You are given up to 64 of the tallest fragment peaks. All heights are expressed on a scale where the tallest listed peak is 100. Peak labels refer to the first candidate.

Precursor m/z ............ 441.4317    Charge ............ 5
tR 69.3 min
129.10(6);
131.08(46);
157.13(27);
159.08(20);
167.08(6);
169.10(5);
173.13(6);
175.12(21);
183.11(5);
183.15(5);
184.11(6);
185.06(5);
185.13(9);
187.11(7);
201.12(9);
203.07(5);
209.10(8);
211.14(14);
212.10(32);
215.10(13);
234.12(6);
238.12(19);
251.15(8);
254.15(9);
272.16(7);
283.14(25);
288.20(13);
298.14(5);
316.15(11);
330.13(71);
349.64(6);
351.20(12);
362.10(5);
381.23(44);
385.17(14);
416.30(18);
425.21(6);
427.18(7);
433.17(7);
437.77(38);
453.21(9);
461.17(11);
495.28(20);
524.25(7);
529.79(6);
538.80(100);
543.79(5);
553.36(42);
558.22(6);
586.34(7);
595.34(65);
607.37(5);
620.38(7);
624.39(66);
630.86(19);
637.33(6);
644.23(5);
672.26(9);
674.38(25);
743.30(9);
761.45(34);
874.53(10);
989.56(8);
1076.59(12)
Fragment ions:
mz,ion
175.12,y1
288.20,y2
416.30,y3
553.36,y4
624.39,y5
761.45,y6
381.23,y6 2+
874.53,y7
437.77,y7 2+
989.56,y8
495.28,y8 2+
1076.59,y9
538.80,y9 2+
595.34,y10 2+
630.86,y11 2+
674.38,y12 2+
215.10,b2
330.13,b3
461.17,b4
558.22,b5
672.26,b6
743.30,b7
607.37,y5-NH3
529.79,y9-H2O 2+
586.34,y10-H2O 2+
187.11,a2
433.17,a4
131.08,int SA-CO
157.13,int AL-CO
159.08,int SA
173.13,int LS-CO
183.11,int LS-H2O
184.11,int PN-CO
185.06,int SD-H2O
185.13,int AL
201.12,int LS
203.07,int SD
209.10,int HA
212.10,int PN
251.15,int LH
254.15,int ALS-H2O
272.16,int ALS
283.14,int PNA
298.14,int LSD-H2O
316.15,int LSD
362.10,int DDM
453.21,int SDLH
Suggested sequence: VDDMPNALSALSDLHAHKLR (99%)
PTMs: none | Error: +0.3 ppm | Matched intensity: 87% | Cleavages seen: 18 of 19 | Protein match: Hemoglobin subunit alpha (HBA1, P69905) | Protein's organism: Homo sapiens | Precursor neutral mass: 2202.122 Da | Order not fixed by the main ion series: V1-D2

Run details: Taxon: Homo sapiens. Conditions of this sample: clinical group: histologically normal; time: fetal; material: liver; extract: basic reversed-phase peptide fractionation; method: basic reversed-phase fractionation, LTQ Orbitrap Elite; fraction: 20. Fragmentation was done with HCD.